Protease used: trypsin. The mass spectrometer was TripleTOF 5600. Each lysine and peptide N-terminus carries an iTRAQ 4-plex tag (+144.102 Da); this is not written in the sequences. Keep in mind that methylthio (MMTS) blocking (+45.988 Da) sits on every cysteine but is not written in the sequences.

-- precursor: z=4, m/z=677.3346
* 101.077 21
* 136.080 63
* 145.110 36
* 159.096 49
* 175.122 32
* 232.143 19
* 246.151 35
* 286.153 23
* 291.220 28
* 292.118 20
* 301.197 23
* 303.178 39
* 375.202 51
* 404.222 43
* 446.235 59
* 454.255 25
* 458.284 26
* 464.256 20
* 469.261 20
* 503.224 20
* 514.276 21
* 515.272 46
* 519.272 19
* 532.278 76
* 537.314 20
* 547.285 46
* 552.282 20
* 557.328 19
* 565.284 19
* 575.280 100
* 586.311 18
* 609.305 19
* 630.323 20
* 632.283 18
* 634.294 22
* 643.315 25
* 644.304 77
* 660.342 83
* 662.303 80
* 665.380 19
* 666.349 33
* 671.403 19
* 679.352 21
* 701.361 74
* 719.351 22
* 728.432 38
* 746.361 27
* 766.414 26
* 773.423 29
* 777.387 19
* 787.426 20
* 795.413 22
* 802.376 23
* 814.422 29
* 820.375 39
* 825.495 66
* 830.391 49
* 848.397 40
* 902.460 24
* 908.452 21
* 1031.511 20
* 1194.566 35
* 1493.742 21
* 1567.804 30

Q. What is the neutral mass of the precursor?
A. A neutral mass of 2705.309 Da follows from (m/z − 1.00728) × 4.

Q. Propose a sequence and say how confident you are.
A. TEAESWYQTKYEELQQTAGR (confident, 99%)

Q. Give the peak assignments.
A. y1 (175.122) | y2 (232.143) | y3 (303.178) | y4 (404.222) | y5 (532.278) | y6 (660.342) | y7 (773.423) | y8 (902.460) | y9 (1031.511) | y10 (1194.566) | y12 (1567.804) | b2 (375.202) | b3 (446.235) | b4 (575.280) | b5 (662.303) | b6 (848.397) | y3-NH3 (286.153) | y5-H2O (514.276) | y6-NH3 (643.315) | b5-H2O (644.304) | b6-H2O (830.391) | a4 (547.285) | internal TKY (537.314) | tag ion (145.110)

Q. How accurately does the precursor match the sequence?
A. That is an error of -3.1 ppm, since the calculated m/z is 677.3367.